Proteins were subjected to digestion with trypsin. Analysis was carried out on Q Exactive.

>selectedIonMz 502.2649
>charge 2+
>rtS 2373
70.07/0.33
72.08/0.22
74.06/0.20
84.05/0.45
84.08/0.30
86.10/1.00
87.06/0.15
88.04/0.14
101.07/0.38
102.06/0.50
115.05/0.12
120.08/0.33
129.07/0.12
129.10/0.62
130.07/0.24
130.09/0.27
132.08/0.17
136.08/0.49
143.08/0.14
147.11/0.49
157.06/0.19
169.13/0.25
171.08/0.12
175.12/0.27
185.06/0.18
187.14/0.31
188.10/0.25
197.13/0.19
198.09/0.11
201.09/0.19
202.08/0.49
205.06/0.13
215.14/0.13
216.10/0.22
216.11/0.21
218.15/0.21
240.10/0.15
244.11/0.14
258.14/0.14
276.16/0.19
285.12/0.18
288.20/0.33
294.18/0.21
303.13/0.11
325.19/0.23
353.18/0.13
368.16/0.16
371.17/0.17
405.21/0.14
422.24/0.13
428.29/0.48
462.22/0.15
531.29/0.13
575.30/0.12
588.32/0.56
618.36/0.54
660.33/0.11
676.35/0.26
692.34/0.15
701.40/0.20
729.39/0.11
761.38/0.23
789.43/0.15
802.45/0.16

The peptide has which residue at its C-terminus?
K, that is, lysine.

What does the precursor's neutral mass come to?
Take the m/z, subtract 1.00728, multiply what remains by 2, and you get 1002.515 Da.

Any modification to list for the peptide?
No reportable modification.

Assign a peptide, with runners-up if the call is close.
* QGAEPVQFK [confident]

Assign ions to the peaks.
* 70.07 = immonium P
* 72.08 = immonium V
* 84.05 = immonium E-H2O
* 84.08 = immonium K-NH3
* 101.07 = a1
* 102.06 = immonium E
* 120.08 = immonium F
* 129.10 = y1-H2O
* 130.09 = y1-NH3
* 147.11 = y1
* 240.10 = b3-NH3
* 294.18 = y2
* 325.19 = internal-PVQ
* 368.16 = b4-H2O
* 405.21 = y3-NH3
* 422.24 = y3
* 618.36 = y5
* 692.34 = b7-H2O
* 729.39 = y6-H2O

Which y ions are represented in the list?
y1, y2, y3 and y5.

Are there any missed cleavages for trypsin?
No.

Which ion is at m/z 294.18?
Ion y2 is the peak at m/z 294.18: the last 2 residues (FK), charge 1+.